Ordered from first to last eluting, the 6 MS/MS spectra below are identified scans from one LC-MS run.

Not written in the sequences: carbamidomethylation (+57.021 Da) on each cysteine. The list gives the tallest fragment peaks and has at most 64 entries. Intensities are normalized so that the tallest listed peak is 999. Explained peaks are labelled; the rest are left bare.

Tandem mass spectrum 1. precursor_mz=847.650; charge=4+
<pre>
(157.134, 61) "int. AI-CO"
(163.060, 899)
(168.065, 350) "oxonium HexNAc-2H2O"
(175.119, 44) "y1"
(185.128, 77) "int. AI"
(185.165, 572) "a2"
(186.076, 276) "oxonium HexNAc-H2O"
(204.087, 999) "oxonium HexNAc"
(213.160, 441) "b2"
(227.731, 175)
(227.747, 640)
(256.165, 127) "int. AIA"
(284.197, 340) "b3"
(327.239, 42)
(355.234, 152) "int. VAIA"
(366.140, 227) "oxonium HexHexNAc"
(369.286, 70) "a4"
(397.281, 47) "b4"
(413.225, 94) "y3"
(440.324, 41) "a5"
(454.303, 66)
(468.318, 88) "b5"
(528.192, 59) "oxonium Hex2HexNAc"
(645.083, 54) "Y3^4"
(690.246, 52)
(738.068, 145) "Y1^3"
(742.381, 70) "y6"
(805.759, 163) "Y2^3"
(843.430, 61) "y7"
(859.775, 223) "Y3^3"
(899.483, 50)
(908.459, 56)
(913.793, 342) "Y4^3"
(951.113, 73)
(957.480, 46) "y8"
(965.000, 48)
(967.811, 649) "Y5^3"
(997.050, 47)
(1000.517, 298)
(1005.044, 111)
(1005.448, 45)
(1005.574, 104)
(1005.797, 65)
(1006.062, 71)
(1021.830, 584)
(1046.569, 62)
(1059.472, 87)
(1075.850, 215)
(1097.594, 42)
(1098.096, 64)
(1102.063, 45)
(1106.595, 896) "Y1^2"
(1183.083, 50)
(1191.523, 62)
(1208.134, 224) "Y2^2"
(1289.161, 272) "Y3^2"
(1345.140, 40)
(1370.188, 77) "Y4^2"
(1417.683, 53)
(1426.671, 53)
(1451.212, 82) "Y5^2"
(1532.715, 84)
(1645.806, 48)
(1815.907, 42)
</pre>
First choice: LVAIAVIDEKN(HexNAc2Hex6)TSLEHTR
Assignment confidence: probable

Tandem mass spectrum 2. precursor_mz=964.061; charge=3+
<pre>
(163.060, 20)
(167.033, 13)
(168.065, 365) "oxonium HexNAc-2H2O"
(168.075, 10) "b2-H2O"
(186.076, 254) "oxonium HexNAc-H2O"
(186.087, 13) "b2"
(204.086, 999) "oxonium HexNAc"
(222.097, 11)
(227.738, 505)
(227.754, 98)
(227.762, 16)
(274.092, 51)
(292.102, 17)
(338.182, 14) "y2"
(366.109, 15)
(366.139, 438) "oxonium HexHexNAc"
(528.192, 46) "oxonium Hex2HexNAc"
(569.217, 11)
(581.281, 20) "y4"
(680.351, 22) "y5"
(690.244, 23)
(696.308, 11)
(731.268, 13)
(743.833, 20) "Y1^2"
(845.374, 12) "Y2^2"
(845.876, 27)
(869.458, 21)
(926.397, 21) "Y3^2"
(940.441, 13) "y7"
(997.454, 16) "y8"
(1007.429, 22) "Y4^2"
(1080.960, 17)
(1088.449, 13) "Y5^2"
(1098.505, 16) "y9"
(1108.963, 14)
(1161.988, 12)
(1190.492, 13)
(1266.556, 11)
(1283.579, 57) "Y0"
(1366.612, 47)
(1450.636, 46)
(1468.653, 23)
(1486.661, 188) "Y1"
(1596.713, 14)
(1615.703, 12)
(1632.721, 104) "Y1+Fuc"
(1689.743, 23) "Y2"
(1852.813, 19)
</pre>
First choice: NATGMEVGWYR, glycosylated (about 1607 Da of glycan, composition uncertain)
Assignment confidence: probable

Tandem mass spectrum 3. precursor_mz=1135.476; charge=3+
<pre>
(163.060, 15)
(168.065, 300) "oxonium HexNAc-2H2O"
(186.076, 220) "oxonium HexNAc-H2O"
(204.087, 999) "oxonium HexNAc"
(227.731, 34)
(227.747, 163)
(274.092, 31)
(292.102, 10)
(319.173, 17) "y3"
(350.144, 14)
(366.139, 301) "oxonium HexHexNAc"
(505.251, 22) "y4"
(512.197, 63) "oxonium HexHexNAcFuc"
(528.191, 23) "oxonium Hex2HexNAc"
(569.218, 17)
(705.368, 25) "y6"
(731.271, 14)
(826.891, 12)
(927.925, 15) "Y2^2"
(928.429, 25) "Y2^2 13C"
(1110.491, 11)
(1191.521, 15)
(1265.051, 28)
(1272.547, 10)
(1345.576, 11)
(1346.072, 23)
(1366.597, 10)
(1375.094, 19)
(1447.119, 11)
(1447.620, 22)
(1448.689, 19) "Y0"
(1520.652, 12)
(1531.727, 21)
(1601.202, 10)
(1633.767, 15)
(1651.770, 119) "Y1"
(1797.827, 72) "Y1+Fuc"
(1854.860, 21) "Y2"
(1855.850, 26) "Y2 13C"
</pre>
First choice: ETWNNVTVWGSR carrying about 1956 Da of N-glycan of unsettled composition
Assignment confidence: probable

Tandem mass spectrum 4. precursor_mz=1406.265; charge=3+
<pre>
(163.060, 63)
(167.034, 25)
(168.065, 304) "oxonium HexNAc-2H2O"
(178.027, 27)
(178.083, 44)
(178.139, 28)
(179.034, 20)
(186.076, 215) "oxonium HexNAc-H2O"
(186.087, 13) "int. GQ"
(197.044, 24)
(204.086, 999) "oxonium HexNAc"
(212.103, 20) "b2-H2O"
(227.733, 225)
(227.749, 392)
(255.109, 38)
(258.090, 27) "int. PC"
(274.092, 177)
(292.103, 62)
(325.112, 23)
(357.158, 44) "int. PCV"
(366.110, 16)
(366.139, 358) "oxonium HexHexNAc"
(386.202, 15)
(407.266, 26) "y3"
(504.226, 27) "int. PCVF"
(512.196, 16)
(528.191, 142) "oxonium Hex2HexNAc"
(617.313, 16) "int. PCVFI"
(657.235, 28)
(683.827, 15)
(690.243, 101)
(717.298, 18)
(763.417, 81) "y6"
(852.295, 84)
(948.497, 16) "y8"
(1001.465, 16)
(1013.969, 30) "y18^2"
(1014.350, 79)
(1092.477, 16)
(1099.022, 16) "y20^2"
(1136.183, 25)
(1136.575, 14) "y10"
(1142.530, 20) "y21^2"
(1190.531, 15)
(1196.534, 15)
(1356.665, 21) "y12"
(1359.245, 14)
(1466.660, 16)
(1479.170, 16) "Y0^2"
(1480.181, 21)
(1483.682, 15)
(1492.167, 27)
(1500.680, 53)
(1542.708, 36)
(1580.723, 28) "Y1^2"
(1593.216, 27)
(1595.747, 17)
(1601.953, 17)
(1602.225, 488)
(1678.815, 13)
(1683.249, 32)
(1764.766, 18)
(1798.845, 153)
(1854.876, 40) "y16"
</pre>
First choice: TQLGNCSGIGDPTHYGYSTGQPCVFIK with an N-glycan of about 1257 Da, composition not settled, taking the precursor as the M+2 isotope peak
Assignment confidence: probable

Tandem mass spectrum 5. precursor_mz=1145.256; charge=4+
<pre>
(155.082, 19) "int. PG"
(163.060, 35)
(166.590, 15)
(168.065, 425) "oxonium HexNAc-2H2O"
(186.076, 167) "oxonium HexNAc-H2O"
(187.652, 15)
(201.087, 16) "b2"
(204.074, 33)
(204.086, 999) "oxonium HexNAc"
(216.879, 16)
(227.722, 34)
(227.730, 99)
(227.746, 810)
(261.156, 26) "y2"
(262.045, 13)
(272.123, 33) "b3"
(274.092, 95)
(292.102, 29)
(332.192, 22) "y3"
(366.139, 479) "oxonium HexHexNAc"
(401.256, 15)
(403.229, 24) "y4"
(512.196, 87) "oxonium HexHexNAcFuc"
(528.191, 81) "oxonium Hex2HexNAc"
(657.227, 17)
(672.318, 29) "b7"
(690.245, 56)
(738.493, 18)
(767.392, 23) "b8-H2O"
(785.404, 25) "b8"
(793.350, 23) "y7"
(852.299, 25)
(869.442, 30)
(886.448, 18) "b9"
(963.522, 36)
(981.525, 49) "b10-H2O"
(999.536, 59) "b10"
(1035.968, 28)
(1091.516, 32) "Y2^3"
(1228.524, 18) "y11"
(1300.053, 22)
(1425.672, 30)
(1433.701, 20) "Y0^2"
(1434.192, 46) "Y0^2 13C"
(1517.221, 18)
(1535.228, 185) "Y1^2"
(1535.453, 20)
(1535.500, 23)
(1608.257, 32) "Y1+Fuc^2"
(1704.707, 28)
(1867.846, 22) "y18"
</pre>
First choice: AEALGETLTLPGLVSADNGTYTCEAANK carrying about 1712 Da of N-glycan of unsettled composition
Assignment confidence: probable

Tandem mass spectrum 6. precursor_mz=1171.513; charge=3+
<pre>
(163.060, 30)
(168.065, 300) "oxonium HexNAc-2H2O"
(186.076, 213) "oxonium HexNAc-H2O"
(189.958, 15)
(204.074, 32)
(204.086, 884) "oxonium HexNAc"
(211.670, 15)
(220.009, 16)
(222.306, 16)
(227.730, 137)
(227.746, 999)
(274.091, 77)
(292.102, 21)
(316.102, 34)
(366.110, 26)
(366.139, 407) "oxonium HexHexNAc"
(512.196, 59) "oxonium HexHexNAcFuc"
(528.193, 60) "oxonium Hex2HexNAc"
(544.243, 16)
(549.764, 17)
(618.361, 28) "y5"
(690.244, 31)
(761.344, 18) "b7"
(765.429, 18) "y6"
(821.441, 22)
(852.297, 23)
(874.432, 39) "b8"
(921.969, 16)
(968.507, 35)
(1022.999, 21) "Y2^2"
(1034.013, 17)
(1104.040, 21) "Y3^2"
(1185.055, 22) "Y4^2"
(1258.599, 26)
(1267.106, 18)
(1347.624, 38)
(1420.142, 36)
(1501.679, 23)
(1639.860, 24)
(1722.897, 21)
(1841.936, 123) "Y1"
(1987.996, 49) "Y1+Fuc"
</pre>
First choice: MTQESALIFPFLNK plus an N-glycan near 1874 Da; its composition is open
Assignment confidence: probable

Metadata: Protein digestion was performed with trypsin. The fragments were produced by HCD.